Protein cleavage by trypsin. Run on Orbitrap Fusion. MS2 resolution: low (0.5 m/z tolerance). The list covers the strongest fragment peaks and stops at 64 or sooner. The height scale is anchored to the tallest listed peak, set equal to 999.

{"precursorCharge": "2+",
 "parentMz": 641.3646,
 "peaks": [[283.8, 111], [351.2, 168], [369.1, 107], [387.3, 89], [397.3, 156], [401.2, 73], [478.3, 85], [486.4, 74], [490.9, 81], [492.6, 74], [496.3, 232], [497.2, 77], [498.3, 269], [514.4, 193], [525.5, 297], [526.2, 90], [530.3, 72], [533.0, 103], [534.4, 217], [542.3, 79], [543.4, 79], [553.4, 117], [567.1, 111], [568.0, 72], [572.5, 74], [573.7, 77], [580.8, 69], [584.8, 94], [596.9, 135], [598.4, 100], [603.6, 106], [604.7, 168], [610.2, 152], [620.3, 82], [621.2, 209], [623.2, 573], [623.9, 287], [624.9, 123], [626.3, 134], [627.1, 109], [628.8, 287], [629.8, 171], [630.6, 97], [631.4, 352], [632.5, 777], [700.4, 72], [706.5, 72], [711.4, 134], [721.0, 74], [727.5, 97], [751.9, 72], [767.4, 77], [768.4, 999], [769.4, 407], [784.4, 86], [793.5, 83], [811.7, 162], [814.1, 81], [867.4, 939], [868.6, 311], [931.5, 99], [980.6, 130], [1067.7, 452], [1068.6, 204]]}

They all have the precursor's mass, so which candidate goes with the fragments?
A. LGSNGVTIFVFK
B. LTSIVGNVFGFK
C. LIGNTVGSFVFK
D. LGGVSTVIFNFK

B

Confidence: 0.99
Ion assignments:
y7: 768.4
y8: 867.4
prec-H2O^2: 632.5
y10: 1067.7
y7+i: 769.4
y8+i: 868.6
y4: 498.3
b5-H2O: 496.3
y10^2: 534.4
y10+i: 1068.6
b5: 514.4
y3: 351.2
b4-H2O: 397.3
y6: 711.4
y9: 980.6
b6-H2O: 553.4
b9: 931.5
y11^2: 584.8
a4: 387.3
b8: 784.4
y9^2: 490.9
a6: 543.4
b5-H2O+i: 497.2
b8-NH3: 767.4
a5: 486.4